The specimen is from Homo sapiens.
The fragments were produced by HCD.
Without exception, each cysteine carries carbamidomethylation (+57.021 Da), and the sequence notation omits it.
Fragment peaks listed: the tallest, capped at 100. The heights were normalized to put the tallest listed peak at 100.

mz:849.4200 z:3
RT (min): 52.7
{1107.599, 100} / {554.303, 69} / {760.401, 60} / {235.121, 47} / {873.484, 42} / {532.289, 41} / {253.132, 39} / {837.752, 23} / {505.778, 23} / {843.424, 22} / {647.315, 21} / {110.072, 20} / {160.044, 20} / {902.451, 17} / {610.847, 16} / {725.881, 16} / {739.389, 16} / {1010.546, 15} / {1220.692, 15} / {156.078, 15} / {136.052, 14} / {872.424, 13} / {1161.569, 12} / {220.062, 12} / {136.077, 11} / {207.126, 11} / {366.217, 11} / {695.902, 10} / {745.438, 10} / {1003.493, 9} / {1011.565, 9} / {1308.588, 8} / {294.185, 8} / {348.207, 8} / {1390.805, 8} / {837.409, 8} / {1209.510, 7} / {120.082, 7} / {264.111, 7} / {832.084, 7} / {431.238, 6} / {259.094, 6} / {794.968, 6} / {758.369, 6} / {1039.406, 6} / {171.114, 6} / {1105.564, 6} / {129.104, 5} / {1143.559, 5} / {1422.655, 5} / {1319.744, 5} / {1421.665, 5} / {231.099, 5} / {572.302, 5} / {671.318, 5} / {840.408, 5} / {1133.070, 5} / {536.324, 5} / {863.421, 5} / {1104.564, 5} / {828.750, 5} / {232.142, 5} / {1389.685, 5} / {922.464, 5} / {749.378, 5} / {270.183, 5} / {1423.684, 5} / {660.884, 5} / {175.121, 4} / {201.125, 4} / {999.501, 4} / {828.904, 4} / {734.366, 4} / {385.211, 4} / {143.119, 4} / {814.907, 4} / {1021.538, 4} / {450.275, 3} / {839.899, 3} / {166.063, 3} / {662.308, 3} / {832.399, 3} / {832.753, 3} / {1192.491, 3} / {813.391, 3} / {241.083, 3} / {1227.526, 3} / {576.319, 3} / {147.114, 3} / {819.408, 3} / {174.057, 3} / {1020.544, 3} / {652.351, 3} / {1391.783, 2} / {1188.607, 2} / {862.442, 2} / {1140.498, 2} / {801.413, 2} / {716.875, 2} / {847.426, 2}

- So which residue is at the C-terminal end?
  R, arginine.

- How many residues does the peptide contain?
  Its length is 23 residues.

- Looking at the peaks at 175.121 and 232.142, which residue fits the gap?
  Spacing 57.021 -> glycine (G), residue mass 57.021.

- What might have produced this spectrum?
  1. CEEHQ(+0.98)LCVVAVLPHILDTGAAGR, confident, 98%

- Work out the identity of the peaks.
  {"175.121": "y1", "232.142": "y2", "431.238": "y5", "532.289": "y6", "647.315": "y7", "760.401": "y8", "873.484": "y9", "1010.546": "y10", "505.778": "y10²⁺", "1107.599": "y11", "554.303": "y11²⁺", "1220.692": "y12", "610.847": "y12²⁺", "1319.744": "y13", "1390.805": "y14", "695.902": "y14²⁺", "745.438": "y15²⁺", "794.968": "y16²⁺", "1227.526": "b10", "837.409": "b14²⁺", "1039.406": "b8-H2O", "1209.510": "b10-H2O", "1308.588": "b11-H2O", "1421.665": "b12-H2O", "1422.655": "b12-NH3", "843.424": "precursor-H2O³⁺", "143.119": "int(VA-CO)", "171.114": "int(VA)", "207.126": "int(PH-CO)", "231.099": "int(EE-CO)", "235.121": "int(PH)", "241.083": "int(EE-H2O)", "259.094": "int(EE)", "270.183": "int(VVA)", "348.207": "int(LPH)", "576.319": "int(PHILD)", "110.072": "Imm-H"}

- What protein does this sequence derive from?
  Protein disulfide-isomerase A6 (PDIA6, Q15084), residues 291 to 313.

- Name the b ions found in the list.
  b10 and b14.

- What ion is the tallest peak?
  What appears at m/z 1107.599 is y11, namely the last 11 residues (PHILDTGAAGR), charge 1+.